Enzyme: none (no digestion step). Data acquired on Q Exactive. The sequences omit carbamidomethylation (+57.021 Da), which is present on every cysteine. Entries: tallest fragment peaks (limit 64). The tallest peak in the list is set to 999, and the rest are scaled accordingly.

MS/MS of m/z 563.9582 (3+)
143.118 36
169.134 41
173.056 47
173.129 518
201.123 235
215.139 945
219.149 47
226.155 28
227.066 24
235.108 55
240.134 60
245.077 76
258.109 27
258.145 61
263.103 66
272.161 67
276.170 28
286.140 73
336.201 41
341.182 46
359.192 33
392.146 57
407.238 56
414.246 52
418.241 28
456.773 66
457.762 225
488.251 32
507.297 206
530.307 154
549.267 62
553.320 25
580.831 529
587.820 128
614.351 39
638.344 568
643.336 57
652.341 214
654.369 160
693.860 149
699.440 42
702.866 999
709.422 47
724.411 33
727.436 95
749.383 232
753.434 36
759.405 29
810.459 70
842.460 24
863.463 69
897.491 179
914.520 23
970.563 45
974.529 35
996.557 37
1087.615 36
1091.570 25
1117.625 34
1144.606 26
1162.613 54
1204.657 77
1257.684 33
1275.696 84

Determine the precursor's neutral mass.
By the relation M = (m/z − 1.00728) × 3, M is 1688.853 Da.

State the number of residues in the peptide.
16 residues.

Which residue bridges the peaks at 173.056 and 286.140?
A difference of 113.084 is observed; it matches leucine or isoleucine (L/I), residue mass 113.084.

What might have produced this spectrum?
1. DGIEDFVSGVPRAART - 0.99

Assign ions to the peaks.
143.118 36 none
169.134 41 none
173.056 47 b2
173.129 518 none
201.123 235 none
215.139 945 none
219.149 47 none
226.155 28 none
227.066 24 int ED-H2O
235.108 55 int DF-CO
240.134 60 none
245.077 76 int ED
258.109 27 none
258.145 61 a3
263.103 66 int DF
272.161 67 none
276.170 28 y2
286.140 73 b3
336.201 41 y6++
341.182 46 int SGVP
359.192 33 none
392.146 57 int EDF
407.238 56 none
414.246 52 y8++
418.241 28 y4
456.773 66 none
457.762 225 y9++
488.251 32 none
507.297 206 y10++
530.307 154 none
549.267 62 none
553.320 25 none
580.831 529 y11++
587.820 128 none
614.351 39 none
638.344 568 y12++
643.336 57 none
652.341 214 none
654.369 160 y6-NH3
693.860 149 y13-H2O++
699.440 42 none
702.866 999 y13++
709.422 47 none
724.411 33 none
727.436 95 none
749.383 232 none
753.434 36 y7-NH3
759.405 29 y14++
810.459 70 y8-NH3
842.460 24 none
863.463 69 none
897.491 179 y9-NH3
914.520 23 y9
970.563 45 none
974.529 35 none
996.557 37 y10-NH3
1087.615 36 none
1091.570 25 none
1117.625 34 none
1144.606 26 none
1162.613 54 none
1204.657 77 none
1257.684 33 none
1275.696 84 none